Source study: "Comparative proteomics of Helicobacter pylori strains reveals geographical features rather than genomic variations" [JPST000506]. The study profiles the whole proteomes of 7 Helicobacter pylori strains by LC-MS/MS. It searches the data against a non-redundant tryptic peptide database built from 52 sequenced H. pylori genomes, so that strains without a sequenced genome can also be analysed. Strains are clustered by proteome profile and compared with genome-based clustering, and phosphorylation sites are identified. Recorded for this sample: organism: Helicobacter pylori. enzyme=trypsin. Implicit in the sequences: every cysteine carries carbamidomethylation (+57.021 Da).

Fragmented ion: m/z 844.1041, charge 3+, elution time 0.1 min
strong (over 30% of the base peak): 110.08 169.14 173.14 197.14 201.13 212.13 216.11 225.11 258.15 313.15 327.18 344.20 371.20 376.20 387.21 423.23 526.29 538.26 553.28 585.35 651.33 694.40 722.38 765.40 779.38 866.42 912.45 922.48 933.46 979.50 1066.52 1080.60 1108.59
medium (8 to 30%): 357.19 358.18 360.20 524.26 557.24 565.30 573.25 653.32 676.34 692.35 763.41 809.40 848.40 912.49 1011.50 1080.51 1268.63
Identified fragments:
| m/z | ion |
|---|---|
| 423.23 | y3 +FEK |
| 538.26 | y4 +D |
| 651.33 | y5 +L |
| 779.38 | y7 +GA |
| 866.42 | y8 +S |
| 979.50 | y9 +L |
| 1066.52 | y10 +S |
| 344.20 | b3 +PVF |
| 585.35 | b6 +ALG |
| 722.38 | b7 +H |
| 1108.59 | b11 |
| 258.15 | y2-18 |
| 848.40 | y8-18 |
| 694.40 | a7 |
Shortlist:
1) PVFALGHSLGEVSAVSLSGALDFEK	high
Modifications: none | Formula: C115H180N28O36 | Theoretical neutral mass: 2529.3115 Da | Precursor mass error: -8.3 ppm | Share of listed intensity explained: 35% | Bond coverage: 11 of 24 | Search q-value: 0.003 | Neutral mass: 2529.290 Da | Order not fixed by the main ion series: P1-F3, A4-G6, S8-E11, V12-V15, G19-A20, F23-K25